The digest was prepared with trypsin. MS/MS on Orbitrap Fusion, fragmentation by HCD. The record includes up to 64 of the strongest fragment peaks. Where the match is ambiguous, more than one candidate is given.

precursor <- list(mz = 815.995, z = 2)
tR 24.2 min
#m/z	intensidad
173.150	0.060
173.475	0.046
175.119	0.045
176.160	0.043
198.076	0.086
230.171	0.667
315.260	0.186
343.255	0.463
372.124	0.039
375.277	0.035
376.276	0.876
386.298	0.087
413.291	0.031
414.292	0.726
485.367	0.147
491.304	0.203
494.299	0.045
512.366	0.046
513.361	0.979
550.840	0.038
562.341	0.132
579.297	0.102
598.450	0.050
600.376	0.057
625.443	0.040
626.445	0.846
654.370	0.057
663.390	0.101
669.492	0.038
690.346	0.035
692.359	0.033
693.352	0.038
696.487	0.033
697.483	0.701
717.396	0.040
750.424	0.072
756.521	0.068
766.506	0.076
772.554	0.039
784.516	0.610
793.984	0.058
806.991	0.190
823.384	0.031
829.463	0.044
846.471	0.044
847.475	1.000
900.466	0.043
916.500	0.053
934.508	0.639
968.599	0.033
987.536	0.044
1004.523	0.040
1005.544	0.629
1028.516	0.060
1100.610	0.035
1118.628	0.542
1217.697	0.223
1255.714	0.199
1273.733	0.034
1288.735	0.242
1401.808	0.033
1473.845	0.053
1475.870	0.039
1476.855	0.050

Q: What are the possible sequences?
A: [+229.1629]-LAVLASPSTADK[+229.1629]
Certainty: confident

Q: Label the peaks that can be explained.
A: 847.475 (y6), 513.361 (b3), 376.276 (y1), 626.445 (b4), 414.292 (b2), 697.483 (b5), 230.171 (cleaved tag), 934.508 (y7), 1005.544 (y8), 784.516 (b6), 1118.628 (y9), 343.255 (b1), 1288.735 (y11), 1217.697 (y10), 491.304 (y2), 1255.714 (b11), 806.991 (parent-H2O++), 315.260 (a1), 485.367 (a3), 562.341 (y3), 663.390 (y4), 386.298 (a2), 766.506 (b6-H2O), 750.424 (y5), 756.521 (a6), 916.500 (y7-H2O), 598.450 (a4), 829.463 (y6-H2O), 987.536 (y8-H2O), 669.492 (a5), 1100.610 (y9-H2O), 968.599 (b8)

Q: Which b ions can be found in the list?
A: b1, b2, b3, b4, b5, b6, b8 and b11.

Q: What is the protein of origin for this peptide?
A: Uncharacterized protein (CHLRE_16g685573v5, A8JBB0), residues 320 to 331.

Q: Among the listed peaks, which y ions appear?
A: y1, y2, y3, y4, y5, y6, y7, y8, y9, y10 and y11.